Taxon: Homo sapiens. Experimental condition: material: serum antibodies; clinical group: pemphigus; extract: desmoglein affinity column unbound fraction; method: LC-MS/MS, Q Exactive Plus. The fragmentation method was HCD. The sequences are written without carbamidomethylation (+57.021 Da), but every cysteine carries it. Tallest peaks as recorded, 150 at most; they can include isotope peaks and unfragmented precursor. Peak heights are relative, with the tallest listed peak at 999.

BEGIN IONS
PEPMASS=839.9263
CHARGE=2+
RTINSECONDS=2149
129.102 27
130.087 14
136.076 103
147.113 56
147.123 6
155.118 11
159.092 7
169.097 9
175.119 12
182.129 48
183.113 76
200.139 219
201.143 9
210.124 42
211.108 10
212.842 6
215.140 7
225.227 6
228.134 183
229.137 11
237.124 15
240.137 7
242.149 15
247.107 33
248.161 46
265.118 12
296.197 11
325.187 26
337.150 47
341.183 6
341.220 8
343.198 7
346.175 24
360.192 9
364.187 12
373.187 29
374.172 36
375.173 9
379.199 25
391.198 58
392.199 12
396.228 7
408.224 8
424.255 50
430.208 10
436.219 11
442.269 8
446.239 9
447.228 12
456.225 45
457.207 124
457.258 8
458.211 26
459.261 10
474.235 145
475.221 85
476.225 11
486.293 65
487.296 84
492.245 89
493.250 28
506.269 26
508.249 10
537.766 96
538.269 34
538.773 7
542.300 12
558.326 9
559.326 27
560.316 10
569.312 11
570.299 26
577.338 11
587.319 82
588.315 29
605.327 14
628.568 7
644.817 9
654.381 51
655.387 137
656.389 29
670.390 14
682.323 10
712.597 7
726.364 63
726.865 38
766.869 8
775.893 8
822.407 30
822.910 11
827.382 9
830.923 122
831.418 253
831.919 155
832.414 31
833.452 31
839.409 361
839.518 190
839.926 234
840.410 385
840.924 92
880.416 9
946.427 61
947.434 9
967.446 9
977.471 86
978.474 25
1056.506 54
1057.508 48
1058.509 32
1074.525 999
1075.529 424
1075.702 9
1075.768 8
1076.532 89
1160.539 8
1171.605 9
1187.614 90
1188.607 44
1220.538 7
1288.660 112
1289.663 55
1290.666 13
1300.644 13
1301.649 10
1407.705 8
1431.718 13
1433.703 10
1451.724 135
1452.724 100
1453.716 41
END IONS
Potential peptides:
- QVYTLPPSREEMTK - firm
Mods: none
Chemical formula: C73H119N19O24S
Theoretical neutral mass: 1677.8396 Da
Share of listed intensity explained: 67%
Neutral mass: 1677.838 Da
Peak identities:
y1-H2O: 129.102
y1-NH3: 130.087
imm Y: 136.076
y1: 147.113
a2: 200.139
a2 isotope: 201.143
b2-H2O: 210.124
b2-NH3: 211.108
int. TL: 215.140
b2: 228.134
b2 isotope: 229.137
int. YT-CO: 237.124
int. YT-H2O: 247.107
y2: 248.161
int. YT: 265.118
int. VYT-H2O: 346.175
int. VYT: 364.187
b3-H2O: 373.187
b3-NH3: 374.172
b3-NH3 isotope: 375.173
y3: 379.199
b3: 391.198
b3 isotope: 392.199
b4-H2O: 474.235
b4-NH3: 475.221
b4-NH3 isotope: 476.225
b4: 492.245
b4 isotope: 493.250
y4: 508.249
y9++: 537.766
y9++ isotope: 538.269
y9++ 2nd isotope: 538.773
a5: 577.338
b5-H2O: 587.319
b5: 605.327
y12++: 726.364
y12++ isotope: 726.865
b13++: 766.869
y13++: 775.893
prec-H2O++: 830.923
prec-NH3++: 831.418
prec-NH3++ isotope: 831.919
prec-NH3++ 2nd isotope: 832.414
prec++: 839.926
y7: 880.416
y8: 977.471
y8 isotope: 978.474
y9-H2O: 1056.506
y9-H2O isotope: 1057.508
y9-H2O 2nd isotope: 1058.509
y9: 1074.525
y9 isotope: 1075.529
y9 2nd isotope: 1076.532
b10: 1171.605
y10: 1187.614
y10 isotope: 1188.607
y11: 1288.660
y11 isotope: 1289.663
y11 2nd isotope: 1290.666
b11: 1300.644
b11 isotope: 1301.649
b12: 1431.718
y12-H2O: 1433.703
y12: 1451.724
y12 isotope: 1452.724
y12 2nd isotope: 1453.716